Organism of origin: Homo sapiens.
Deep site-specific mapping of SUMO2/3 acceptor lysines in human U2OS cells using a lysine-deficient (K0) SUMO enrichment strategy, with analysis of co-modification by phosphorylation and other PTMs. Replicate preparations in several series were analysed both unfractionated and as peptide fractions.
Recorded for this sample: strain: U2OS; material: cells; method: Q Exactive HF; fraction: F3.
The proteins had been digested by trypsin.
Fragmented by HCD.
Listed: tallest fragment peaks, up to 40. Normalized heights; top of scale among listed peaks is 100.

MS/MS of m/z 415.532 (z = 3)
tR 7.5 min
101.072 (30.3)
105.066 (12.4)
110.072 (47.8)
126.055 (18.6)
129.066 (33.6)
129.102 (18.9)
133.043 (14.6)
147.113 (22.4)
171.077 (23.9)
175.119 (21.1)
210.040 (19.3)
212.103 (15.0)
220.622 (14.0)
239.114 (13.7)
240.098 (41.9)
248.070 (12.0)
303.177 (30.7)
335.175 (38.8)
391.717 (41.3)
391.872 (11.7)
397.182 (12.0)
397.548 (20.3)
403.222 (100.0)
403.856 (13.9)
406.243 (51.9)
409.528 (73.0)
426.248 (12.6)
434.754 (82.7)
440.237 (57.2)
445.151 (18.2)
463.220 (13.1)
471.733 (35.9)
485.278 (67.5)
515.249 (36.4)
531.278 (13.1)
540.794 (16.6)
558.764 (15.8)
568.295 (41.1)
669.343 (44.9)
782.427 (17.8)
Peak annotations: y1 = 175.119; y2 = 303.177; y3 = 440.237; y3^2 = 220.622; y4 = 568.295; y5 = 669.343; y5^2 = 335.175; y6 = 782.427; y6^2 = 391.717; y7^2 = 471.733; y8^2 = 515.249; y9^2 = 558.764; y7-NH3^2 = 463.220; b4-H2O = 445.151; a1 = 101.072; parent-H2O^3 = 409.528; internal SC[Carbamidomethyl] = 248.070; Imm-H = 110.072; Imm-C(cam) = 133.043
Top hit: QSSC[Carbamidomethyl]LTQHQR (prob. 0.99)
Formula: C48H81N19O18S
Share of listed intensity explained: 49%
Source protein: Zinc finger protein 180 (ZNF180, Q9UJW8)
Protein positions: 616-625
Taxon: Homo sapiens
Precursor neutral mass: 1243.574 Da
Order not shown by the fragments: none